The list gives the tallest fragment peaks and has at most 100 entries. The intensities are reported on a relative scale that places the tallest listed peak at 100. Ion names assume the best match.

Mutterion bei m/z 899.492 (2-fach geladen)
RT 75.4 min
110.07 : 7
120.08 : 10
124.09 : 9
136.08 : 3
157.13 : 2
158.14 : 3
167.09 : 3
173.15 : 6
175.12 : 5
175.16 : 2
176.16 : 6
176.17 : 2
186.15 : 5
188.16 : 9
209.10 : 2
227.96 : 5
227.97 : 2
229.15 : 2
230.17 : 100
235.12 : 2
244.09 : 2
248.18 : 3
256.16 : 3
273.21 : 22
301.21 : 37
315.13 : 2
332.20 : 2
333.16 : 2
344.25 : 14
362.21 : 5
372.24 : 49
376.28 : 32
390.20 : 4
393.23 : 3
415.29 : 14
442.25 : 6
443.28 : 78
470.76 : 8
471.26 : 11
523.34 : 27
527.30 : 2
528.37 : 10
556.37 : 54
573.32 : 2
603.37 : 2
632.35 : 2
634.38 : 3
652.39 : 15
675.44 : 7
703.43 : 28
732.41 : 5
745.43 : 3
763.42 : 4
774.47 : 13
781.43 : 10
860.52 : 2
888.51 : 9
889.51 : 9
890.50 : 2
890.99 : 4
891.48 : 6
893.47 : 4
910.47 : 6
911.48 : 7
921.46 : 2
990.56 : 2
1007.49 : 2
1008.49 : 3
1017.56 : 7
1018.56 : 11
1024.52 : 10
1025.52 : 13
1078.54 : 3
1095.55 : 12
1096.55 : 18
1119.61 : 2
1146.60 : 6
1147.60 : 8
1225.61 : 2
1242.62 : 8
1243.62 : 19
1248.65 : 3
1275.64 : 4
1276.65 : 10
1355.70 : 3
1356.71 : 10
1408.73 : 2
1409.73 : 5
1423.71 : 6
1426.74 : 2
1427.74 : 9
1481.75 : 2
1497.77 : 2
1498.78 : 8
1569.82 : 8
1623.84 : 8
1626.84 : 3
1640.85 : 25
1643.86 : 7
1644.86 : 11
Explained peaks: y_1 (376.28), y_2 (523.34), y_3 (652.39), y_4 (781.43), y_5 (910.47), y_6 (1024.52), y_7 (1095.55), y_8 (1242.62), y_9 (1355.70), y_10 (1426.74), y_11 (1497.77), b_1 (301.21), b_2 (372.24), b_3 (443.28), b_4 (556.37), b_5 (703.43), b_6 (774.47), b_7 (888.51), b_8 (1017.56), b_9 (1146.60), b_10 (1275.64), y_3-H2O (634.38), y_4-H2O (763.42), y_6-NH3 (1007.49), y_10-H2O (1408.73), a_1 (273.21), a_2 (344.25), a_3 (415.29), a_4 (528.37), a_5 (675.44), a_7 (860.52), precursor-NH3++ (890.99), internal-NE (244.09), internal-AAL (256.16), internal-ANE (315.13), internal-ALF (332.20), internal-FAN (333.16), imm. F (120.08), tag ion (230.17), b_7 isotope (889.51), precursor-NH3++ isotope (891.48), y_6-NH3 isotope (1008.49), b_9 isotope (1147.60)
Peptide: (tmt)-AAALFANEEEFK(tmt), probability 99%
Calculated mass: 1796.9714 Da | Cleavages seen: 11 of 11 | Protein match: LD30155p (lost, Q9VN21) | Residues: 70-81 | Taxon: Drosophila melanogaster | Measured neutral mass: 1796.969 Da | Order not shown by the fragments: none

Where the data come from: The sample derives from Drosophila melanogaster. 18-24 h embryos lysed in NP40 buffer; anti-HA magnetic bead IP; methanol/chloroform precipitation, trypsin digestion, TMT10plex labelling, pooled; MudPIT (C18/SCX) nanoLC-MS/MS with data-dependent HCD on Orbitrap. Conditions of this sample: material: embryos; time: 18-24 h after egg laying; extract: anti-HA immunoprecipitation; mixed conditions: BRWD3-HA IP and Oregon-R control IP, 3 replicates each. The enzyme used for digestion was trypsin. Precursors were fragmented using HCD; instrument: Orbitrap Fusion.